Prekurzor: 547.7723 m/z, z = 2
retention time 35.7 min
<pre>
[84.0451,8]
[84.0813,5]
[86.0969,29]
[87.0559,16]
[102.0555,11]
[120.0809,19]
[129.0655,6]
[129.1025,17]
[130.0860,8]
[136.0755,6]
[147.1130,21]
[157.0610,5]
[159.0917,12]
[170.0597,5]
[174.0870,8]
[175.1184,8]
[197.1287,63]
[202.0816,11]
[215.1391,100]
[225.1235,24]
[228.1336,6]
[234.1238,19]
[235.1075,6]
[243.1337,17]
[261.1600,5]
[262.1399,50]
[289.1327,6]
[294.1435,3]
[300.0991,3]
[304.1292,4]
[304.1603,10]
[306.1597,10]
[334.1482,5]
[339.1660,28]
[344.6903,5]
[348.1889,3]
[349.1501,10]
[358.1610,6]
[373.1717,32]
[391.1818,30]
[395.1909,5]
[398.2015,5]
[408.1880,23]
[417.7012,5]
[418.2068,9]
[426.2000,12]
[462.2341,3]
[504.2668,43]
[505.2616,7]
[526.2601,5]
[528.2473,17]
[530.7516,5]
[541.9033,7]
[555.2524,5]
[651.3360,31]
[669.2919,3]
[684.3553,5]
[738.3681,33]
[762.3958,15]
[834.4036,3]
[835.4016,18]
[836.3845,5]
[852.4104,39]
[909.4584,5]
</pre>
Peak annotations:
  147.1130 y(1)
  262.1399 y(2)
  391.1818 y(3)
  504.2668 y(4)
  651.3360 y(5)
  738.3681 y(6)
  852.4104 y(7)
  243.1337 b(2)
  129.1025 y(1)-H2O
  130.0860 y(1)-NH3
  373.1717 y(3)-H2O
  834.4036 y(7)-H2O
  417.7012 y(7)-H2O^2
  225.1235 b(2)-H2O
  339.1660 b(3)-H2O
  426.2000 b(4)-H2O
  102.0555 a(1)
  215.1391 a(2)
  174.0870 int(NS-CO)
  202.0816 int(NS)
  228.1336 int(LN)
  235.1075 int(SF)
  261.1600 int(FL)
  349.1501 int(NSF)
  358.1610 int(LED)
  462.2341 int(LNSF)
  84.0451 E-H2O immonium
  84.0813 K-NH3 immonium
  86.0969 L/I immonium
  87.0559 N immonium
  120.0809 F immonium
Sequence: ELNSFLEDK
How sure: confident
PTMs: none
Formula: C48H75N11O18
Monoisotopic mass: 1093.5292 Da
Error: +0.8 ppm
Bond coverage: 7 of 8
Organism: Psylliodes chrysocephalus
Measured neutral mass: 1093.530 Da
Order not shown by the fragments: E1-L2

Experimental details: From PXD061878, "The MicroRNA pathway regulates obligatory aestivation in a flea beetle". The sample originates from Psylliodes chrysocephalus. Sample conditions: material: whole body, adult females (pool of 4). The proteins were cleaved with trypsin. The fragmentation method was HCD, and the measurements were made on Q Exactive.